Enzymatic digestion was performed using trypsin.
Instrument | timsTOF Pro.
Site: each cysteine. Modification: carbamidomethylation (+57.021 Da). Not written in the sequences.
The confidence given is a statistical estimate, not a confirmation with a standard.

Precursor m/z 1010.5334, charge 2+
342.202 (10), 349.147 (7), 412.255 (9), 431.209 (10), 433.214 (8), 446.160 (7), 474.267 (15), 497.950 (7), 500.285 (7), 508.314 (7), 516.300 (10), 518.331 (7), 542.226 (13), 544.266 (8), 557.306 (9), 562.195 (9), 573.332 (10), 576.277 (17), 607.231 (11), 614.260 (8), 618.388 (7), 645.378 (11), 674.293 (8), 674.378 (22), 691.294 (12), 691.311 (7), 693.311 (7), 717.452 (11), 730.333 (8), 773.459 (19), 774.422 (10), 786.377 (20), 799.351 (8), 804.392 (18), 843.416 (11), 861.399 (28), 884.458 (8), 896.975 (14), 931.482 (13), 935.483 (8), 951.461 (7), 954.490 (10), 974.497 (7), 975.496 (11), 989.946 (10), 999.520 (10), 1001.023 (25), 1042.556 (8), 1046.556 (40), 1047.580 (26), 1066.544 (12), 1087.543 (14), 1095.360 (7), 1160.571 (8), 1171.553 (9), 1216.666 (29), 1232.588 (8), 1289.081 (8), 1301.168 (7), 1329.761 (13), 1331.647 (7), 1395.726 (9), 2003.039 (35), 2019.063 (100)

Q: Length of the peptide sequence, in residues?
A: Residues: 18.

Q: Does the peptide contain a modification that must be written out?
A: No, none to report.

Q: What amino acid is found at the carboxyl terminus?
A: R, that is, arginine.

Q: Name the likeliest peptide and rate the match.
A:
#1 LNSFNDLGLLCVTVDALR: 99%

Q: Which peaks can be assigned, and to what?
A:
474.267 → y4
573.332 → y5
576.277 → b5
674.378 → y6
691.311 → b6
773.459 → y7
786.377 → b7-H2O
804.392 → b7
843.416 → b8-H2O
861.399 → b8
896.975 → y16++
974.497 → b9
1046.556 → y9
1216.666 → y11
1329.761 → y12

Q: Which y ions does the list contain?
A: y4, y5, y6, y7, y9, y11, y12 and y16.

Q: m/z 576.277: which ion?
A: The peak at m/z 576.277 is the ion b5, which here means the first 5 residues (LNSFN), charge 1+.

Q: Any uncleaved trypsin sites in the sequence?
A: No.